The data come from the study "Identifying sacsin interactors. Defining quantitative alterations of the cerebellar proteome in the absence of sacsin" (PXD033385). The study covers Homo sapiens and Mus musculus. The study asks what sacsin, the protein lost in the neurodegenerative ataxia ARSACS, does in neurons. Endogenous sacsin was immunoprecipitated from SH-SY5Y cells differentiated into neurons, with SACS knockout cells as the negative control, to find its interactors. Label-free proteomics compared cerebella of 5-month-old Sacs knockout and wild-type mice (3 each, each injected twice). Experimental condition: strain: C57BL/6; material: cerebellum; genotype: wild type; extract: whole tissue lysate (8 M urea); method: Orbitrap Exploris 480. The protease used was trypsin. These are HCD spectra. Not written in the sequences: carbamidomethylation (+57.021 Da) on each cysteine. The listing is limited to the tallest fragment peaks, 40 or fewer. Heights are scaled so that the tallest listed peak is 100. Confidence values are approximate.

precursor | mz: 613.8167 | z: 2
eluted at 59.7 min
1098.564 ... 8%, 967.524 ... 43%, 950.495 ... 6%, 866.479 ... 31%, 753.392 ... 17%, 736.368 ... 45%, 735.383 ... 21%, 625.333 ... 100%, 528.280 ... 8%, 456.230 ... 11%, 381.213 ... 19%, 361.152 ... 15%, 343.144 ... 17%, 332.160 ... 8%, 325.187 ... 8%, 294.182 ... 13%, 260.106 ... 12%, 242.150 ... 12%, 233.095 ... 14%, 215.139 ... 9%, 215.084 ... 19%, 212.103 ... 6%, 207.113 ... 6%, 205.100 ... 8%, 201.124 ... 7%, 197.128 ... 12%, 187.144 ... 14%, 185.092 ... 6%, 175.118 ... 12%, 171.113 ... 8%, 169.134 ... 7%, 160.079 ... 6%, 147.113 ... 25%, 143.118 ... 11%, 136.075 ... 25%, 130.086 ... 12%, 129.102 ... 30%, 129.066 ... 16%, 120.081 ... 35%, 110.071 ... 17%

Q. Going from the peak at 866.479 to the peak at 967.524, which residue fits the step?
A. Gap of 101.045 observed, consistent with residue mass 101.048 for threonine (T).

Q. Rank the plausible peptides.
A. GAMTLQPFSFK, probability 99%

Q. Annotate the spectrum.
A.
- imm(F), 120.081
- b2, 129.066
- y1-H2O, 129.102
- y1-NH3, 130.086
- y1, 147.113
- internal TL-CO, 187.144
- internal TL-H2O, 197.128
- internal MT-CO, 205.100
- internal MT-H2O, 215.084
- internal TL, 215.139
- internal MT, 233.095
- internal LQ, 242.150
- b3, 260.106
- y2, 294.182
- internal PFS, 332.160
- b4-H2O, 343.144
- b4, 361.152
- y3, 381.213
- b5-H2O, 456.230
- y4, 528.280
- y5, 625.333
- y6-H2O, 735.383
- y6-NH3, 736.368
- y6, 753.392
- y7, 866.479
- y8-NH3, 950.495
- y8, 967.524
- y9, 1098.564

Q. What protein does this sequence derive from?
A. Leucine-rich repeat LGI family member 2 (LGI2, Q8N0V4, Homo sapiens), residues 463 to 473 (shared; other genes: 1).